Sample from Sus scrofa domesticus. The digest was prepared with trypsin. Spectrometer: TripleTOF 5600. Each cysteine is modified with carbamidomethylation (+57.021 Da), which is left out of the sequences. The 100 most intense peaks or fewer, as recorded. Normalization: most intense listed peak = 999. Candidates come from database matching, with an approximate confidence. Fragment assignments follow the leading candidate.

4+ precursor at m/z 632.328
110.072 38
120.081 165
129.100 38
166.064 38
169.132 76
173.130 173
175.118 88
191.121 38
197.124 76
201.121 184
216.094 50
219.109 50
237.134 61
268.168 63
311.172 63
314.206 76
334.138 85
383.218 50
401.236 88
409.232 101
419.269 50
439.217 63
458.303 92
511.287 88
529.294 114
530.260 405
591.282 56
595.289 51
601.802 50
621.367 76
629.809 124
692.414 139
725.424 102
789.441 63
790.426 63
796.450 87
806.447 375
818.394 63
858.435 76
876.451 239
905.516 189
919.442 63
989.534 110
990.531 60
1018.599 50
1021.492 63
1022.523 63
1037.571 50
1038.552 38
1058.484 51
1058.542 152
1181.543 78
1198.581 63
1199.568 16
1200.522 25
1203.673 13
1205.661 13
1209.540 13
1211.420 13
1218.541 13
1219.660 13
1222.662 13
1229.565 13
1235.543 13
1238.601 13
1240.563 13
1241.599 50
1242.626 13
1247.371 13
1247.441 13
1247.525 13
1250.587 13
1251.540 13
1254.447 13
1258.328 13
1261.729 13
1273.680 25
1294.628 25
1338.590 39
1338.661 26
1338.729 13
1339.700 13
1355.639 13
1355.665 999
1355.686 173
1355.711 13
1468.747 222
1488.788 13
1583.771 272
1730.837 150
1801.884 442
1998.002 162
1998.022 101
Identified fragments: 175.12 y1, 409.23 y3, 629.81 y10 2+, 1355.67 y11, 1468.75 y12, 1583.77 y13, 1730.84 y14, 1801.88 y15, 1998.00 y17, 201.12 b2, 314.21 b3, 401.24 b4, 529.29 b5, 725.42 b7, 796.45 b8, 1058.54 b10, 1488.79 b14, 789.44 y6-H2O, 790.43 y6-NH3, 1021.49 y8-NH3, 1241.60 y10-NH3, 1338.66 y11-NH3, 511.29 b5-H2O, 173.13 a2, 334.14 internal AFD, 530.26 internal PVAFD, 110.07 immonium H, 120.08 immonium F
Matches: {"SLLSQPVAFDLPGYCAIREPHR": "99%"}
Molecular formula: C113H176N32O32S | Neutral mass: 2525.283 Da